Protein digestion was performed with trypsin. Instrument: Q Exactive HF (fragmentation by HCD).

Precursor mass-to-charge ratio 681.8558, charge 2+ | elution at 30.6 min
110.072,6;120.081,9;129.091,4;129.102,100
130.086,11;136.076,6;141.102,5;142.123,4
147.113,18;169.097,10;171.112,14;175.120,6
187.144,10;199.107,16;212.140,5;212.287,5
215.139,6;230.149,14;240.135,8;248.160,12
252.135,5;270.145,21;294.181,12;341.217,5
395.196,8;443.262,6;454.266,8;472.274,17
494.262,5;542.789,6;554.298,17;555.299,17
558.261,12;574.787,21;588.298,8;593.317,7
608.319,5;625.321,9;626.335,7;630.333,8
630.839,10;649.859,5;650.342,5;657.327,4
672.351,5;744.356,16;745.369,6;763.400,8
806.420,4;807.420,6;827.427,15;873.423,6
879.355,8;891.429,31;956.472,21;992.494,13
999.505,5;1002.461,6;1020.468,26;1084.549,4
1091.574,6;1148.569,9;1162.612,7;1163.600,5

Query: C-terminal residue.
K, lysine.

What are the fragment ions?
  147.11 y1
  248.16 y2
  395.20 y3
  558.26 y4
  657.33 y5
  744.36 y6
  891.43 y7
  1020.47 y8
  1148.57 y9
  574.79 y9^2+
  215.14 b2
  472.27 b4
  129.10 y1-H2O
  130.09 y1-NH3
  230.15 y2-H2O
  494.26 y4-CH4SO
  827.43 y7-CH4SO
  873.42 y7-H2O
  956.47 y8-CH4SO
  1002.46 y8-H2O
  542.79 y9-CH4SO^2+
  454.27 b4-H2O
  187.14 a2
  120.08 imm(F)
  136.08 imm(Y)

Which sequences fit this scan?
LTKEFSVYM(+15.99)TK
Certainty: almost certain, 99%

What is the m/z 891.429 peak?
It is y7 at m/z 891.429: the last 7 residues (FSVYMTK), charge 1+.

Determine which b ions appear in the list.
b2 and b4.

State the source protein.
Aspartate aminotransferase, mitochondrial (Got2, P05202), residues 394 to 404.